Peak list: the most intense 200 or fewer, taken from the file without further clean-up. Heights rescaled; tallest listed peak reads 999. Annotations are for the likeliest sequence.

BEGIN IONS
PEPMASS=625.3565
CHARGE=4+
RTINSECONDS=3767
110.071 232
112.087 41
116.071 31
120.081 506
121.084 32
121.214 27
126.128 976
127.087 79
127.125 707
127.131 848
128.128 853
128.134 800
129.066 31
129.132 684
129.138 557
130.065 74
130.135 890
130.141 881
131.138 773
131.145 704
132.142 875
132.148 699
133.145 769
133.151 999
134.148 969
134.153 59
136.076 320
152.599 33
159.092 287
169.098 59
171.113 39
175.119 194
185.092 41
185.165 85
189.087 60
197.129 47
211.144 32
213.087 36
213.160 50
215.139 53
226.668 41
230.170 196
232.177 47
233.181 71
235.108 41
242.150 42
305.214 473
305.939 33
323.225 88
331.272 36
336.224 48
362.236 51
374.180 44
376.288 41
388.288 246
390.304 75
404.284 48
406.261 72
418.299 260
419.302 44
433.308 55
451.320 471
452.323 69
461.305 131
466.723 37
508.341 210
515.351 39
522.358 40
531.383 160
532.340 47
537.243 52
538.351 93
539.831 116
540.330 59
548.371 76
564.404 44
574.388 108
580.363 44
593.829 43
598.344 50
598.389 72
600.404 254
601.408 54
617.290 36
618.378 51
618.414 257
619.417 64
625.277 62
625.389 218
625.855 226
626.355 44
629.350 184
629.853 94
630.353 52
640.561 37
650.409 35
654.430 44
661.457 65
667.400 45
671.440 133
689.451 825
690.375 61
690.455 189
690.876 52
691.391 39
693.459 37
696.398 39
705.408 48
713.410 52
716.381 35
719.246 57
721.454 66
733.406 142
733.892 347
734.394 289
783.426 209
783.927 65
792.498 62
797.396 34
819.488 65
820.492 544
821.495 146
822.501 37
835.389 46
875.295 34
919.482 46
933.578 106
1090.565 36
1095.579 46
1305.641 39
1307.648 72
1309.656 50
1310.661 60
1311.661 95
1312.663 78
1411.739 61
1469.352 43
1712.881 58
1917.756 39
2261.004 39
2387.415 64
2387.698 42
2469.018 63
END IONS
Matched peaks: 175.119 y1 +R, 539.831 y6^2+, 690.375 y9^2+ +EGD, 733.892 y10^2+ +S, 783.426 y11^2+ +V, 418.299 b1 +[TMTpro]-L, 531.383 b2 +L, 618.414 b3 +S, 689.451 b4 +A, 820.492 b5 +M, 933.578 b6 +L, 600.404 b3-H2O, 671.440 b4-H2O, 390.304 a1, 661.457 a4, 792.498 a5, 112.087 immonium R-NH3, 305.214 intact tag, 126.128 reporter, 127.125 reporter, 127.131 reporter, 128.128 reporter, 128.134 reporter, 129.132 reporter, 129.138 reporter, 130.135 reporter, 130.141 reporter, 131.138 reporter, 131.145 reporter, 132.142 reporter, 132.148 reporter, 133.145 reporter, 133.151 reporter, 134.148 reporter, 134.153 reporter, 419.302 b1 13C, 540.330 y6^2+ 13C, 601.408 b3-H2O 13C, 619.417 b3 13C, 690.455 b4 13C, 690.876 y9^2+ 13C, 734.394 y10^2+ 13C, 783.927 y11^2+ 13C, 821.495 b5 13C, 822.501 b5 13C2
Interpretation: [TMTpro]-LLSAMLVSEGDLTEQK[TMTpro]R
ID confidence: 0.99
Modifications: a TMTpro tag on the N-terminus and a TMTpro tag on K16 | Calculated mass: 2497.4071 Da | Intensity explained: 70% | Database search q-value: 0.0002 | Source protein: Sister chromatid cohesion protein PDS5 homolog A (PDS5A, Q29RF7) | Stretches of unproven order: E9-D11, L12-K16

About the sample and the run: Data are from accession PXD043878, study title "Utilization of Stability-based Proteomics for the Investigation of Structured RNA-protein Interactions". Organism(s): Homo sapiens. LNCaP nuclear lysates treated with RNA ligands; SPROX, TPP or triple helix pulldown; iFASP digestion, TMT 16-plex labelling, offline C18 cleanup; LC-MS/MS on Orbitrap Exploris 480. Recorded for this sample: strain: LNCaP; material: nuclear lysate. Proteins were cut into peptides with trypsin. MS/MS on Orbitrap Exploris 480, fragmentation by HCD.